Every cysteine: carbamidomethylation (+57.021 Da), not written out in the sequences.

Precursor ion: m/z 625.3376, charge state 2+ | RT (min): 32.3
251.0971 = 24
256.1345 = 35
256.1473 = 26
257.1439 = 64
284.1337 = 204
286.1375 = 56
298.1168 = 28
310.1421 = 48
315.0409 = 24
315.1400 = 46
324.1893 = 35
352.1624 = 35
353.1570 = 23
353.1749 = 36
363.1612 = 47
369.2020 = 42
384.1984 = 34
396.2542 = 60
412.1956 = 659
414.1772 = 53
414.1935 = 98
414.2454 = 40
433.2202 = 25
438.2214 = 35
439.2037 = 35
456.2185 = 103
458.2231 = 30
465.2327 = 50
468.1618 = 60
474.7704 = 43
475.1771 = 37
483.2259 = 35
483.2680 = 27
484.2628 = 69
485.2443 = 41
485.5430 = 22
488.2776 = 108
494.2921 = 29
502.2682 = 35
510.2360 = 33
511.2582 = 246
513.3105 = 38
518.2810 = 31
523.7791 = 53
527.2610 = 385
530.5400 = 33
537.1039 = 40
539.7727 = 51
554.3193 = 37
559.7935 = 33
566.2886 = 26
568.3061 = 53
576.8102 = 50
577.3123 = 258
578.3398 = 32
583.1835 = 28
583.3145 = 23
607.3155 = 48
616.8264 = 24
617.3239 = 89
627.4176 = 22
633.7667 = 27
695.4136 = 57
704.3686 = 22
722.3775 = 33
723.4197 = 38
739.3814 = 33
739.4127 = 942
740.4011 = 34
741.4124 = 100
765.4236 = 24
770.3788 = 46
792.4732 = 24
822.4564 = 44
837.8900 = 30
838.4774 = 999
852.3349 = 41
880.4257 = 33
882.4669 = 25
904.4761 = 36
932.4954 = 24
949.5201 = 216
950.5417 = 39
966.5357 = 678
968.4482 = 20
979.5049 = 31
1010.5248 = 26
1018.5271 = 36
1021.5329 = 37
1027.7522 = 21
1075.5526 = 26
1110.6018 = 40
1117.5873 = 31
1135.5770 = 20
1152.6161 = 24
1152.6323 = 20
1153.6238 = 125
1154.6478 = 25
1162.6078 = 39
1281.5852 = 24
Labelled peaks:
- a2, 256.1473
- b2, 284.1337
- int WQ, 315.1400
- y3-17, 352.1624
- y3, 369.2020
- a3, 384.1984
- b3, 412.1956
- y4-18, 438.2214
- y4-17, 439.2037
- y4, 456.2185
- y9-18^2, 474.7704
- a4, 483.2680
- y5-17, 510.2360
- b4, 511.2582
- y5, 527.2610
- y10-17^2, 568.3061
- y10^2, 576.8102
- b5-17, 607.3155
- precursor-17^2, 616.8264
- a6, 695.4136
- y7-17, 722.3775
- b6, 723.4197
- y7, 739.4127
- y8, 838.4774
- y9-17, 949.5201
- y9, 966.5357
- b9, 1018.5271
- b10, 1075.5526
- y10-17, 1135.5770
- y10, 1152.6323
Hits:
#1 PWQVLVASHGR (99%)
Modifications: none
Molecular formula: C57H88N18O14
Monoisotopic mass: 1248.6727 Da
Explained intensity: 63%
Backbone bonds with an ion: 9 of 10
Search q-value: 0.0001
Observed mass: 1248.661 Da

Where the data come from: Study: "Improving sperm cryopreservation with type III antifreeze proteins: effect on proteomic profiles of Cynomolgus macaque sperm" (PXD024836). The peptides come from proteins digested with trypsin. For these measurements the instrument was timsTOF Pro.